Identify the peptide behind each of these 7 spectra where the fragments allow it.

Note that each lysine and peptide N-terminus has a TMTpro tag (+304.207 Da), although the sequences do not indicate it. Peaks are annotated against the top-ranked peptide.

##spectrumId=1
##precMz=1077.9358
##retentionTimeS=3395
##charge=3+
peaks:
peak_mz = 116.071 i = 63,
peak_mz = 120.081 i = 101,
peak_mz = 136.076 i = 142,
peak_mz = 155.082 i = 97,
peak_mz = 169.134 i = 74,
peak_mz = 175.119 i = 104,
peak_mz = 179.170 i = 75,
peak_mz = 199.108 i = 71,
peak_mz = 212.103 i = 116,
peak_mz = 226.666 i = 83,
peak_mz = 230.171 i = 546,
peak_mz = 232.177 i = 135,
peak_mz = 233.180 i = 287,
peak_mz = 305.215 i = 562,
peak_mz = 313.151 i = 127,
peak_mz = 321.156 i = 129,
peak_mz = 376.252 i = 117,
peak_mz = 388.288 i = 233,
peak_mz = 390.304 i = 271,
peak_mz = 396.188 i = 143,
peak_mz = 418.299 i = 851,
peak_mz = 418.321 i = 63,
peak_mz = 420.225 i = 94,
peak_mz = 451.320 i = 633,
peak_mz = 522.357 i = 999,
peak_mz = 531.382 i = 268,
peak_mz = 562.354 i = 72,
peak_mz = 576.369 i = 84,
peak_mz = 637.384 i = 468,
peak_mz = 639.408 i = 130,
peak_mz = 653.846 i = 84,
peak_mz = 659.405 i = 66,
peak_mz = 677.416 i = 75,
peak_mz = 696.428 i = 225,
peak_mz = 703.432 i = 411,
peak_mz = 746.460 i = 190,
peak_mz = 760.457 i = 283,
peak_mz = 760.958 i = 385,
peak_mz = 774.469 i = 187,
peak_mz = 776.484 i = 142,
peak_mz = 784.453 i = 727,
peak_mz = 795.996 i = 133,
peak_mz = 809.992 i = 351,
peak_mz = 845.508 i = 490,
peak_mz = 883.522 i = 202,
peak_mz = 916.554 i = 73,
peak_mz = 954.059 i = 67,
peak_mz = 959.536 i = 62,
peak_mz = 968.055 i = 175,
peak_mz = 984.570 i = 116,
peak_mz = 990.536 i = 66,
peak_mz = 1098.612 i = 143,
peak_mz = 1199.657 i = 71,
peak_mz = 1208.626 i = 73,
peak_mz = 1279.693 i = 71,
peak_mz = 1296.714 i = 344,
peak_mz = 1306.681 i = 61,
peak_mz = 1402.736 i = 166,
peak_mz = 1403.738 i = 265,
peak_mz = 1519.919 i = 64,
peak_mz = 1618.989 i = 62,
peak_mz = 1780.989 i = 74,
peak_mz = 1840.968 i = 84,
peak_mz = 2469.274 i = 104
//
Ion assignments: 451.320 [y1], 522.357 [y2], 637.384 [y3], 784.453 [y4], 883.522 [y5], 984.570 [y6], 1098.612 [y7], 1199.657 [y8], 1296.714 [y9], 418.299 [b1], 531.382 [b2], 703.432 [b4], 774.469 [b5], 845.508 [b6], 639.408 [b7^2], 696.428 [b8^2], 1519.919 [b9], 760.457 [b9^2], 1618.989 [b10], 809.992 [b10^2], 968.055 [b13^2], 1279.693 [y9-17], 959.536 [b13-17^2], 390.304 [a1], 199.108 [int(PT)], 212.103 [int(NP)], 313.151 [int(NPT)], 120.081 [immonium F], 305.215 [cleaved tag], 760.958 [b9^2 isotope]
Leading candidate: LIGDAAKNQVAMNPTNTVFDAK selected as M+1 (confidence 98%)

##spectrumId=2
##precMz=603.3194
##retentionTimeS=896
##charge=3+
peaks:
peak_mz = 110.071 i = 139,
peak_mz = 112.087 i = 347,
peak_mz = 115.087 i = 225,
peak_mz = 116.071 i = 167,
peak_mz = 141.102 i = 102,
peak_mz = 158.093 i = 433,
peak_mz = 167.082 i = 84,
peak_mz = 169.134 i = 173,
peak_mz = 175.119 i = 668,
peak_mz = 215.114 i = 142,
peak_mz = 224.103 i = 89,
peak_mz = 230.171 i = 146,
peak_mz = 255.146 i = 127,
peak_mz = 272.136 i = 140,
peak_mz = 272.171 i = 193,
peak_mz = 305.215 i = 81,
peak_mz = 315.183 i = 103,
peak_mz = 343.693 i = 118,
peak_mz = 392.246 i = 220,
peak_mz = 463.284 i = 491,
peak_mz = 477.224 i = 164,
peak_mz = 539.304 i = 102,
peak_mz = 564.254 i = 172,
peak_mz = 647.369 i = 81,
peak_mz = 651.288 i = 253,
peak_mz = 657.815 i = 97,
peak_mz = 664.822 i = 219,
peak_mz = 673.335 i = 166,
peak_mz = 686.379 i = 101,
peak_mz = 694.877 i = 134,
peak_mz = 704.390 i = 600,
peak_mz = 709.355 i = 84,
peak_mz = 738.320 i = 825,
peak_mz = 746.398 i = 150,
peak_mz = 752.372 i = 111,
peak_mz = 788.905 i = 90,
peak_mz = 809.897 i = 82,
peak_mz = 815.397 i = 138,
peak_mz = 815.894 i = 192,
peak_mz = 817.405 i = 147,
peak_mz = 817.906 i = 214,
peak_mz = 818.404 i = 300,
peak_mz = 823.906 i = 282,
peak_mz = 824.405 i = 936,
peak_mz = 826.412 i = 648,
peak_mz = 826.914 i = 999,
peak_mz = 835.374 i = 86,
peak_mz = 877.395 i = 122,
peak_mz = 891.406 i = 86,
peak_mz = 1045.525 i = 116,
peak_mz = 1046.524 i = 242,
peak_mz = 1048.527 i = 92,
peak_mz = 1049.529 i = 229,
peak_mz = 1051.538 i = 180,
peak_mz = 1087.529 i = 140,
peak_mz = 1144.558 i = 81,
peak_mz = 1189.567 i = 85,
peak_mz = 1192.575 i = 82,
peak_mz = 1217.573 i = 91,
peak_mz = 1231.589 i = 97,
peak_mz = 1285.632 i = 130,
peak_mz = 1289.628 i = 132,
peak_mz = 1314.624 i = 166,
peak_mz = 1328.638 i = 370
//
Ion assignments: 175.119 [y1], 477.224 [y5], 564.254 [y6], 651.288 [y7], 738.320 [y8], 673.335 [y14^2], 392.246 [b1], 463.284 [b2], 647.369 [b4], 704.390 [b5], 694.877 [b12^2], 788.905 [b14^2], 158.093 [y1-17], 215.114 [y2-17], 272.136 [y3-17], 891.406 [y9-17], 1087.529 [y11-17], 1144.558 [y12-17], 1231.589 [y13-17], 1328.638 [y14-17], 664.822 [y14-17^2], 686.379 [b5-18], 112.087 [immonium R-17], 305.215 [cleaved tag]
Leading candidate: SAPSGPVR[+14.0157]SSSGMGGR (confidence 85%); something else (confidence 15%)

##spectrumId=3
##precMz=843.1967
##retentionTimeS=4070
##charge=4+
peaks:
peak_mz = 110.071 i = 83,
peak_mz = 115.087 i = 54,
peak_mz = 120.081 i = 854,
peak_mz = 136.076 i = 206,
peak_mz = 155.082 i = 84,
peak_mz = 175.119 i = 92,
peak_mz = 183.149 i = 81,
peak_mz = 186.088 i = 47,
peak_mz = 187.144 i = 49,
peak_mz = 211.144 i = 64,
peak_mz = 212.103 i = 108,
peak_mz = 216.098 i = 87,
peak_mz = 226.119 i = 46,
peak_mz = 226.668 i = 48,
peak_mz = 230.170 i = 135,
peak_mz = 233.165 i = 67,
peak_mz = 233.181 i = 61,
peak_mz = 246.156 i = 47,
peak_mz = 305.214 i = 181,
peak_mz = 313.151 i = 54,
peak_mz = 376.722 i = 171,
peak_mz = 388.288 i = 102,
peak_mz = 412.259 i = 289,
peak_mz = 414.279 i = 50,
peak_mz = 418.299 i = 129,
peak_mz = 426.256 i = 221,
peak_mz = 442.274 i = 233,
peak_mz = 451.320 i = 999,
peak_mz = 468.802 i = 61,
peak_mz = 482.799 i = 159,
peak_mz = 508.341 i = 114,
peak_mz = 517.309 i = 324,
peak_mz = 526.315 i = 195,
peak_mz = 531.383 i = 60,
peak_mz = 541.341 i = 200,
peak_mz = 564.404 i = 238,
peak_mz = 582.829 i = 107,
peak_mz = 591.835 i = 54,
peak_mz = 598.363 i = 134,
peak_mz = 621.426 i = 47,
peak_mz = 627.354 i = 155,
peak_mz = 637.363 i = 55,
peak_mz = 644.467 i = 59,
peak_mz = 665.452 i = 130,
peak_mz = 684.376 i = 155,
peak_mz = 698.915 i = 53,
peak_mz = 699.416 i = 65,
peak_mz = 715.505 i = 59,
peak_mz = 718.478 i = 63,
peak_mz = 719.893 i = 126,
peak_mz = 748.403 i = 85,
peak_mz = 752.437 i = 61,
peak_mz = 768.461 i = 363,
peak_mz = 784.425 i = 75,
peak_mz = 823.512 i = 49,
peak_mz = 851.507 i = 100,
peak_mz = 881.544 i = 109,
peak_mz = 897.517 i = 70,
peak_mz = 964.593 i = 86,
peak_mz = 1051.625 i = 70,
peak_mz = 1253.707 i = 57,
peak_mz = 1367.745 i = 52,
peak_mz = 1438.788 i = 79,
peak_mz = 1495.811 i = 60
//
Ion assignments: 451.320 [y1], 564.404 [y2], 665.452 [y3], 768.461 [y4], 881.544 [y5], 442.274 [b1], 541.341 [b2], 598.363 [b3], 752.437 [b5], 376.722 [b5^2], 851.507 [b6], 426.256 [b6^2], 964.593 [b7], 482.799 [b7^2], 1051.625 [b8], 526.315 [b8^2], 591.835 [b9^2], 1253.707 [b10], 627.354 [b10^2], 1367.745 [b11], 684.376 [b11^2], 1438.788 [b12], 719.893 [b12^2], 1495.811 [b13], 748.403 [b13^2], 517.309 [b8-18^2], 582.829 [b9-18^2], 414.279 [a1], 823.512 [a6], 155.082 [int(GP)], 186.088 [int(AN)], 212.103 [int(PN)], 216.098 [int(NT)], 226.119 [int(AGP)], 313.151 [int(PNT)], 110.071 [immonium H], 120.081 [immonium F], 305.214 [cleaved tag]
Leading candidate: HVGPGVLSMANAGPNTN[+0.9840]GSQFFICTIK (confidence 40%); HVGPGVLSMANAGPNTNGSQFFICTIK selected as M+1 (confidence 40%); HVGPGVLSMANAGPN[+0.9840]TNGSQFFICTIK (confidence 5%); something else (confidence 15%)
Either deamidation, or the instrument picked a heavier isotope.

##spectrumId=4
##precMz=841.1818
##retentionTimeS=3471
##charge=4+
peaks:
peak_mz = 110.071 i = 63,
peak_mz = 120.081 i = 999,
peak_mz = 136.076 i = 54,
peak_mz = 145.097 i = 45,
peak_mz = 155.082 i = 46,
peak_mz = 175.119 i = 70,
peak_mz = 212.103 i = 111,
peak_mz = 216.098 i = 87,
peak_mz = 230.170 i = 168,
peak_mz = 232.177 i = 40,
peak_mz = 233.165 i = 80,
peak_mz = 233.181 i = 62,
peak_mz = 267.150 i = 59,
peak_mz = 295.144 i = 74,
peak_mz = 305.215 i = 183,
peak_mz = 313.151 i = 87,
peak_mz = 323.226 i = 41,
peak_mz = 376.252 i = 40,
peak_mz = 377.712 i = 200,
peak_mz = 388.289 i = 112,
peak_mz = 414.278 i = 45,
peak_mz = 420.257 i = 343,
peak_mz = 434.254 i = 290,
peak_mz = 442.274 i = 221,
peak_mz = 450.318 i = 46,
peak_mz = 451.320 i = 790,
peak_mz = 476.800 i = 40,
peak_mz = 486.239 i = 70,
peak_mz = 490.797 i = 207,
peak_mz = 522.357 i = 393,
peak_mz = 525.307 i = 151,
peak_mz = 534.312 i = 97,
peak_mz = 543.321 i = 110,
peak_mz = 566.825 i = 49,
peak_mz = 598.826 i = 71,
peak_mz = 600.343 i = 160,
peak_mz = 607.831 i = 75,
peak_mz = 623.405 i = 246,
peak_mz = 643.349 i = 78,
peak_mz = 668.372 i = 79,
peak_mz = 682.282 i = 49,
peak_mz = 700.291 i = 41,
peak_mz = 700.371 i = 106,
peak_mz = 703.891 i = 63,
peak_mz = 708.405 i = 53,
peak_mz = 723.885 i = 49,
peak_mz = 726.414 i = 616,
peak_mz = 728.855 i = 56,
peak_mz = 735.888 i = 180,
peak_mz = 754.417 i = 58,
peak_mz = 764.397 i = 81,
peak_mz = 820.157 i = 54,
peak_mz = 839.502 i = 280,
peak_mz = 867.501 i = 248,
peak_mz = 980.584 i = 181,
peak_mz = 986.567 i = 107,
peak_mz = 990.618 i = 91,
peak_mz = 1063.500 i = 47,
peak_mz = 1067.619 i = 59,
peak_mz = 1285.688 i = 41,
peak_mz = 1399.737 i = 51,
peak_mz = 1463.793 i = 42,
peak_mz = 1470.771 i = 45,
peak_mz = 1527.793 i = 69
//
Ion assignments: 451.320 [y1], 522.357 [y2], 623.405 [y3], 726.414 [y4], 839.502 [y5], 420.257 [y5^2], 986.567 [y6], 442.274 [b1], 543.321 [b2], 600.343 [b3], 754.417 [b5], 377.712 [b5^2], 867.501 [b6], 434.254 [b6^2], 980.584 [b7], 490.797 [b7^2], 1067.619 [b8], 534.312 [b8^2], 607.831 [b9^2], 1285.688 [b10], 643.349 [b10^2], 1399.737 [b11], 700.371 [b11^2], 1470.771 [b12], 735.888 [b12^2], 1527.793 [b13], 764.397 [b13^2], 708.405 [y4-18], 525.307 [b2-18], 598.826 [b9-18^2], 1463.793 [b13-64], 414.278 [a1], 155.082 [int(GP)], 212.103 [int(PN)], 216.098 [int(NT)], 267.150 [int(FF-28)], 295.144 [int(FF)], 313.151 [int(PNT)], 110.071 [immonium H], 120.081 [immonium F], 305.215 [cleaved tag]
Leading candidate: HTGPGILSM[+15.9949]ANAGPNTN[+0.9840]GSQFFICTAK selected as M+2 (confidence 65%); HTGPGILSM[+15.9949]ANAGPNTNGSQFFICTAK selected as M+3 (confidence 15%); HTGPGILSM[+15.9949]ANAGPN[+0.9840]TNGSQFFICTAK selected as M+2 (confidence 10%); something else (confidence 10%)
Either deamidation, or the instrument picked a heavier isotope.

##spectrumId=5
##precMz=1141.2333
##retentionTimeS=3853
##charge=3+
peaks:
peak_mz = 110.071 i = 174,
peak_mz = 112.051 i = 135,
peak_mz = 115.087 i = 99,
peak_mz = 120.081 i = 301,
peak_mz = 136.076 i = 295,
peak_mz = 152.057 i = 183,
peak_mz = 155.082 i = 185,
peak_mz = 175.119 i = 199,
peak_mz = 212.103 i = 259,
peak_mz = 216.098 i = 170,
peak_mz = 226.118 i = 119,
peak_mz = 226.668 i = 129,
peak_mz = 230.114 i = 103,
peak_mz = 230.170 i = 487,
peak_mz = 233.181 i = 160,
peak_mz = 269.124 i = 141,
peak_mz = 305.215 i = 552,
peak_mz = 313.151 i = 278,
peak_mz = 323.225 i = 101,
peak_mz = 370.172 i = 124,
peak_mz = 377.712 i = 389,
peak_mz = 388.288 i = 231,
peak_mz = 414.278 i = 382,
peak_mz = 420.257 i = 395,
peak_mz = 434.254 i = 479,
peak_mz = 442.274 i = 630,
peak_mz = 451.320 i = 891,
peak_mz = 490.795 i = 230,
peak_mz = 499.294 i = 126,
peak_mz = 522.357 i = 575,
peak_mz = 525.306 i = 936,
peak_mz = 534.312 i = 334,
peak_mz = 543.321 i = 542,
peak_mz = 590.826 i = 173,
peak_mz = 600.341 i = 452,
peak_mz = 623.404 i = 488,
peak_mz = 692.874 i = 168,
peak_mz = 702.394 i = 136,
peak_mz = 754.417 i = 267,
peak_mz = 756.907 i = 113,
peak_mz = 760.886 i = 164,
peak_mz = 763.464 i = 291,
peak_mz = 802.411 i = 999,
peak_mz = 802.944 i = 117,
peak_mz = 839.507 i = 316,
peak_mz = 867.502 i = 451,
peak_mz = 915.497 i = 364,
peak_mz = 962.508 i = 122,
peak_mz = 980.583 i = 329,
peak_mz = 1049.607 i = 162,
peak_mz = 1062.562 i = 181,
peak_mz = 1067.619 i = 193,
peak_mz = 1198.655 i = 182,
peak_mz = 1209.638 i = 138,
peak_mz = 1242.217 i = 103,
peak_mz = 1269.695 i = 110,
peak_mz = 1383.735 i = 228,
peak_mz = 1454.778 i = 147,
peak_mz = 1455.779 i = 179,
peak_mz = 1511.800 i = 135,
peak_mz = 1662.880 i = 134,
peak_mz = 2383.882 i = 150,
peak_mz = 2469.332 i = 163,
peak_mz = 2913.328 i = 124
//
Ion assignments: 451.320 [y1], 442.274 [b1], 543.321 [b2], 600.341 [b3], 754.417 [b5], 377.712 [b5^2], 867.502 [b6], 434.254 [b6^2], 980.583 [b7], 490.795 [b7^2], 1067.619 [b8], 534.312 [b8^2], 1198.655 [b9], 1269.695 [b10], 1383.735 [b11], 525.306 [b2-18], 1049.607 [b8-18], 590.826 [b9-18^2], 414.278 [a1], 839.507 [a6], 155.082 [int(GP)], 212.103 [int(GPG)], 216.098 [int(NT)], 313.151 [int(TGPG)], 110.071 [immonium H], 120.081 [immonium F], 305.215 [cleaved tag]
Leading candidate: HTGPGLLSMANSGP[+15.9949]NTNGSQFFLTCDK selected as M+3 (confidence 35%); HTGPGLLSM[+15.9949]ANSGPNTN[+0.9840]GSQFFLTCDK selected as M+2 (confidence 30%); HTGPGLLSM[+15.9949]AN[+0.9840]SGPNTNGSQFFLTCDK selected as M+2 (confidence 10%); HTGPGLLSM[+15.9949]ANSGPN[+0.9840]TNGSQFFLTCDK selected as M+2 (confidence 10%); something else (confidence 15%)

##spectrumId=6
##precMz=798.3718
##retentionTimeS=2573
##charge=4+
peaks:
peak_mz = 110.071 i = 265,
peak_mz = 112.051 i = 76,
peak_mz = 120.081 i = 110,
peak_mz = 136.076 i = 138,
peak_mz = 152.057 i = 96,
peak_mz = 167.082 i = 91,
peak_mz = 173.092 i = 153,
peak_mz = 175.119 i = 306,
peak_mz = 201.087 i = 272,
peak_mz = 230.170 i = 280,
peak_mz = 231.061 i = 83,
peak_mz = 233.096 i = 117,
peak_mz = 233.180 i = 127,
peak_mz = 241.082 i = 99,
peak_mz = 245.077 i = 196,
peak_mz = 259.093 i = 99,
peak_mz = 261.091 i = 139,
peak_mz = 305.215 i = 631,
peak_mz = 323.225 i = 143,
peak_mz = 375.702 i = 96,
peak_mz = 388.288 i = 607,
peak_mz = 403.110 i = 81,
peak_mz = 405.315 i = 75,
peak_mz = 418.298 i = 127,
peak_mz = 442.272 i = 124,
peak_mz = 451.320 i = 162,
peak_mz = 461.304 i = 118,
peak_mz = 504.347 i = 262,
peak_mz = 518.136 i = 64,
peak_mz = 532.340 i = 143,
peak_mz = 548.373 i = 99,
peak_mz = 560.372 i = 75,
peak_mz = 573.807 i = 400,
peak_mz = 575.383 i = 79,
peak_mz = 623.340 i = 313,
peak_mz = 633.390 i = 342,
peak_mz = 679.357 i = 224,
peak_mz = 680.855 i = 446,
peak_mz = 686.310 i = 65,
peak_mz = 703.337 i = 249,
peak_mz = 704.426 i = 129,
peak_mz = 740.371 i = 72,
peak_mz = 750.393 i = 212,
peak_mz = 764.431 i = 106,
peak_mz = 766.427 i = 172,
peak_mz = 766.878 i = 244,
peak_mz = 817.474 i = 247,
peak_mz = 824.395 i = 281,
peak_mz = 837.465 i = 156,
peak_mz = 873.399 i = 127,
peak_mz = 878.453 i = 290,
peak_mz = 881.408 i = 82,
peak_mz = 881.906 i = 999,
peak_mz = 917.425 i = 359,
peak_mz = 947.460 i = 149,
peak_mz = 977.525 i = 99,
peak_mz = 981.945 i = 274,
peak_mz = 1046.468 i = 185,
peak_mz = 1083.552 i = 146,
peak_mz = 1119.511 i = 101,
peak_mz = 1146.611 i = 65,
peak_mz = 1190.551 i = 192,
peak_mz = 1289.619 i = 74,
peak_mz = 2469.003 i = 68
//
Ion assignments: 766.427 [y4], 837.465 [y5], 418.298 [b1], 1146.611 [b7], 573.807 [b7^2], 623.340 [b8^2], 680.855 [b9^2], 766.878 [b11^2], 824.395 [b12^2], 881.906 [b13^2], 917.425 [b14^2], 981.945 [b15^2], 1046.468 [b16^2], 245.077 [y2-18], 2469.003 [y20-17], 873.399 [b13-17^2], 403.110 [int(DGDD)], 575.383 [int(AKA)], 633.390 [int(EAK)], 704.426 [int(EAKA)], 764.431 [int(MEAK)], 305.215 [cleaved tag]
Leading candidate: LERENAEVDGDDDAEEMEAKAED selected as M+2 (confidence 99%)

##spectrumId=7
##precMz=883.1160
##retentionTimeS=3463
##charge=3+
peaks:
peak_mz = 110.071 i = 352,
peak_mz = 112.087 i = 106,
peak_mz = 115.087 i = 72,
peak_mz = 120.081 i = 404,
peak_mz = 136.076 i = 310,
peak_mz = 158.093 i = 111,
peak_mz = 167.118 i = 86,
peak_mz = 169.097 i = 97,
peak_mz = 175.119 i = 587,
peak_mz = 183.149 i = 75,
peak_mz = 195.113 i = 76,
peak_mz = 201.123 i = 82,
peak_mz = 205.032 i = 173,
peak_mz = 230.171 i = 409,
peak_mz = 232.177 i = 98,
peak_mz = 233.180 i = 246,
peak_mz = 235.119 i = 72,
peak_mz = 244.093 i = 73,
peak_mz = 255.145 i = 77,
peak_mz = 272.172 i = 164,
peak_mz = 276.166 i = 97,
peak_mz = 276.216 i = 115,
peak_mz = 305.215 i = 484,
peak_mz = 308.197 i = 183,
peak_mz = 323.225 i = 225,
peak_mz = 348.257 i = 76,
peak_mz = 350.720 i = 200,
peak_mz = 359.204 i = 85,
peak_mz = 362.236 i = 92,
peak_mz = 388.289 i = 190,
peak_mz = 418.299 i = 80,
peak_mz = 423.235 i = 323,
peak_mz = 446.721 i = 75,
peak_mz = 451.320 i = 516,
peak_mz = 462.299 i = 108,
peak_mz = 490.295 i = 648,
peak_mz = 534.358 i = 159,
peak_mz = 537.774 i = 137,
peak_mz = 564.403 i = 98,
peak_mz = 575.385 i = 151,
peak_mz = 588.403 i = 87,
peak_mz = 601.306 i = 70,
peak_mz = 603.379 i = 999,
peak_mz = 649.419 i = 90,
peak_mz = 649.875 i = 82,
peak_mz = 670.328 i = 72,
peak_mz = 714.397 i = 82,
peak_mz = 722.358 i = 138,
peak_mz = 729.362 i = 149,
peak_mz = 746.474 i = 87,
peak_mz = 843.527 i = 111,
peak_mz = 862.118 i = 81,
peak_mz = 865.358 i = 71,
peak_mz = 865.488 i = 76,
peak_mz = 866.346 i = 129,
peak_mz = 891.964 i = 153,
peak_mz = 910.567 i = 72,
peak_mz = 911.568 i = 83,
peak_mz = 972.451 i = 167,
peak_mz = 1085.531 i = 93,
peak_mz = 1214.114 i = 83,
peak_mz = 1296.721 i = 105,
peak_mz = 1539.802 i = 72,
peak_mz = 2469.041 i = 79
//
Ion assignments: 175.119 [y1], 272.172 [y2], 359.204 [y3], 601.306 [y6], 729.362 [y7], 972.451 [y9], 1085.531 [y10], 362.236 [b1], 490.295 [b2], 603.379 [b3], 910.567 [b6], 158.093 [y1-17], 255.145 [y2-17], 462.299 [a2], 575.385 [a3], 308.197 [int(IPP)], 112.087 [immonium R-17], 305.215 [cleaved tag], 911.568 [b6 isotope]
Leading candidate: GQIPPLVTTDCMIQDQGNASPR selected as M+2 (confidence 99%)

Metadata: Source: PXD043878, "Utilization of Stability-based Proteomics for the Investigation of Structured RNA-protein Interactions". Taxonomy: Homo sapiens. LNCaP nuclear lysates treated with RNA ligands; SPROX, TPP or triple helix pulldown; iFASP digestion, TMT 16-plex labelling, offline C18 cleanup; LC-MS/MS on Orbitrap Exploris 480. Conditions of this sample: strain: LNCaP; material: nuclear lysate. Protease used: trypsin. Recorded with HCD fragmentation (instrument: Orbitrap Exploris 480).